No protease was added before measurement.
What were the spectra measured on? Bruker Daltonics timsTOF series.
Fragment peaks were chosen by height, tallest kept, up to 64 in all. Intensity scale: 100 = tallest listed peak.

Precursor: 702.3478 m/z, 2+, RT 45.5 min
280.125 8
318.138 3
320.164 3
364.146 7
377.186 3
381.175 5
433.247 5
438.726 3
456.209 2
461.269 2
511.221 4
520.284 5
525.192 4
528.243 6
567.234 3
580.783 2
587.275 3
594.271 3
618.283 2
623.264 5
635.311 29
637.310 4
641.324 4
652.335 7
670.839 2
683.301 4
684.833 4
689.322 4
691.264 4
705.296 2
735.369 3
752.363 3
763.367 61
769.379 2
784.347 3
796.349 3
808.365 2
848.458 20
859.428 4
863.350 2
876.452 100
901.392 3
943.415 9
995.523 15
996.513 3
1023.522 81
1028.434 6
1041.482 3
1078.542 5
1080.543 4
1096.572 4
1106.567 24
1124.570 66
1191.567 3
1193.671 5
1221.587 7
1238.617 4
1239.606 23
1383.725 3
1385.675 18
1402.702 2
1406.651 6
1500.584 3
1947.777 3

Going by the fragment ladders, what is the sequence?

At charge 2+, a precursor m/z of 702.3478 gives a neutral mass of 1402.681 Da.

We read the y series from the C-terminus, starting from water plus a proton (19.018):
y2 280.125: +261.107 = possibly F + N (order not shown)
y3 381.175: +101.050 = T
y4 528.243: +147.068 = F
y5 641.324: +113.081 = L/I
y6 769.379: +128.055 = Q
MH+ exceeds the last y ion by 634.31, corresponding to a gap of unknown composition

b series (read from the N-terminus; start 1.007, a proton):
b2 320.164: +319.157 = possibly R + Y (order not shown)
b3 433.247: +113.083 = L/I
b4 520.284: +87.037 = S
b5 635.311: +115.027 = D
b6 763.367: +128.056 = Q
b7 876.452: +113.085 = L/I
b8 1023.522: +147.070 = F
b9 1124.570: +101.048 = T
b10 1238.617: +114.047 = N
Taking water and the last b ion from MH+ leaves 147.06 = F

These steps get as far as [gap 319.157]LSDQLFTNF, leaving the gaps open. L = Leu or Ile.

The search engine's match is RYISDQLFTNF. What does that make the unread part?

319.157: RY, 319.164 by calculation
Calculated mass 1402.688 Da; observed 1402.681 Da.

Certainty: very strong
Fragment assignments: 280.125 is y2, 320.164 is b2, 364.146 is y3-NH3, 381.175 is y3, 433.247 is b3, 438.726 is b7++, 511.221 is y4-NH3, 520.284 is b4, 528.243 is y4, 618.283 is b5-NH3, 635.311 is b5, 641.324 is y5, 735.369 is a6, 752.363 is y6-NH3, 763.367 is b6, 769.379 is y6, 848.458 is a7, 859.428 is b7-NH3, 876.452 is b7, 995.523 is a8, 996.513 is a8 isotope, 1023.522 is b8, 1096.572 is a9, 1106.567 is b9-H2O, 1124.570 is b9, 1221.587 is b10-NH3, 1238.617 is b10